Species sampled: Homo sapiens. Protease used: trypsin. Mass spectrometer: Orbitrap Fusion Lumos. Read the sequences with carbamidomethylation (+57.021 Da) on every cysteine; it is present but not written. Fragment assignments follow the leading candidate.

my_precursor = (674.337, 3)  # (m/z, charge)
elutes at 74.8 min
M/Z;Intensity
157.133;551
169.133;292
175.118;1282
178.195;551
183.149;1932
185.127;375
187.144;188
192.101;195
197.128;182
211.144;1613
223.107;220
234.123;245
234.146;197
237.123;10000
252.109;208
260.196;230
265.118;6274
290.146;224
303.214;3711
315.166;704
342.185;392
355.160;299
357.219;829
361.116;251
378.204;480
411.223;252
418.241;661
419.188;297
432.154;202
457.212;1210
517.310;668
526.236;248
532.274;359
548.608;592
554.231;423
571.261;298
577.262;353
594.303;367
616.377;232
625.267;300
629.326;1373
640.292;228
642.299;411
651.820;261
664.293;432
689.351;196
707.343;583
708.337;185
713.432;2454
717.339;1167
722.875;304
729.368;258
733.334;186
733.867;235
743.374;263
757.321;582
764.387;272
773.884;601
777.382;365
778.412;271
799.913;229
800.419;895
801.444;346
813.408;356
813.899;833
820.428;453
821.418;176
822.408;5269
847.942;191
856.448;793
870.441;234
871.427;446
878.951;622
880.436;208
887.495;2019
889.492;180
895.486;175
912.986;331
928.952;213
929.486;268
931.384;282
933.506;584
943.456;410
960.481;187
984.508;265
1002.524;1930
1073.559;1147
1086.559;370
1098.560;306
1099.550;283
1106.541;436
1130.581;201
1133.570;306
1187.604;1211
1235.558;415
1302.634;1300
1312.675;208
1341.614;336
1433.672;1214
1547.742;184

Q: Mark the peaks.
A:
ion	m/z
int(PV-CO)	169.133
y1+	175.118
int(IP-CO)	183.149
int(PV)	197.128
int(IP)	211.144
a2+	237.123
b2+	265.118
y2+	303.214
int(PLM)	342.185
y6++	357.219
int(MDN)	361.116
b3+	378.204
int(PVVD)	411.223
y3+	418.241
int(MDNA)	432.154
int(PLMD)	457.212
y4+	517.310
y15+++	548.608
y11++	594.303
y5+	616.377
y12++	651.820
y13-H2O++	708.337
y6+	713.432
y13++	717.339
y14++	773.884
y15-H2O++	813.408
y15-NH3++	813.899
y15++	822.408
y16-NH3++	870.441
y16++	878.951
y8+	887.495
y17++	960.481
y9-H2O+	984.508
y9+	1002.524
y10+	1073.559
y11+	1187.604
y12+	1302.634
y13+	1433.672

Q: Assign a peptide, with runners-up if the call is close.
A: TYIPLMDNADSSPVVDKR
Est. probability: 99%
Alternative assignments: nothing close